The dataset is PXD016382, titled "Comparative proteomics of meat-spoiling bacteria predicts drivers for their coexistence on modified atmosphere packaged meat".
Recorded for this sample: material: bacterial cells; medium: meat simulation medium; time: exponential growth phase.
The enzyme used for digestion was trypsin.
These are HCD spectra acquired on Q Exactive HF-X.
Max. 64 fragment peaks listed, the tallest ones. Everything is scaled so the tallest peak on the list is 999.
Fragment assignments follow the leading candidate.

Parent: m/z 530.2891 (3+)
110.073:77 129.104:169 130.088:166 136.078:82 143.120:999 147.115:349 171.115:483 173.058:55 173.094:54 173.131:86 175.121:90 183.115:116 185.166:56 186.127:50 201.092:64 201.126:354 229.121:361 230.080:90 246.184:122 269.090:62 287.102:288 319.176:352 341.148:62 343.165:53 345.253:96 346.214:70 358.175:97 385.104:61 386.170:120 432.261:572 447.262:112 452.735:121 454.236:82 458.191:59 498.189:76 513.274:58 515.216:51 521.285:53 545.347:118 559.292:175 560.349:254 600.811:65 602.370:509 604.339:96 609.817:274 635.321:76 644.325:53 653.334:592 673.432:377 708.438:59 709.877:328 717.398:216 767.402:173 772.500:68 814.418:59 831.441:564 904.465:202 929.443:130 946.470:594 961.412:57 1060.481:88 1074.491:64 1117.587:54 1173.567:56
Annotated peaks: 147.115 is y1 +K | 246.184 is y2 +V | 345.253 is y3 +V | 173.131 is y3^2 | 604.339 is y6 +SGD | 767.402 is y7 +Y | 904.465 is y8 +H | 452.735 is y8^2 | 1117.587 is y11 +GGV | 559.292 is y11^2 | 609.817 is y12^2 +T | 653.334 is y13^2 +S | 709.877 is y14^2 +I | 171.115 is b2 +AV | 129.104 is y1-H2O | 130.088 is y1-NH3 | 600.811 is y12-H2O^2 | 644.325 is y13-H2O^2 | 143.120 is a2 | 110.073 is immonium H | 136.078 is immonium Y
Best hit: AVISTGGVHYSGDVVK
Certainty: very strong, 99%
Runners-up: none in contention
PTMs: none
Calculated monoisotopic mass: 1587.8257 Da
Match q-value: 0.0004
Looks chimeric with: IDNDGILGSR (2+, m/z 530.28): 175.121 is y1 | 229.121 is b2 | 319.176 is y3 | 343.165 is b3 | 432.261 is y4 | 458.191 is b4 | 515.216 is b5 | 545.347 is y5 | 602.370 is y6 | 717.398 is y7 | 831.441 is y8 | 946.470 is y9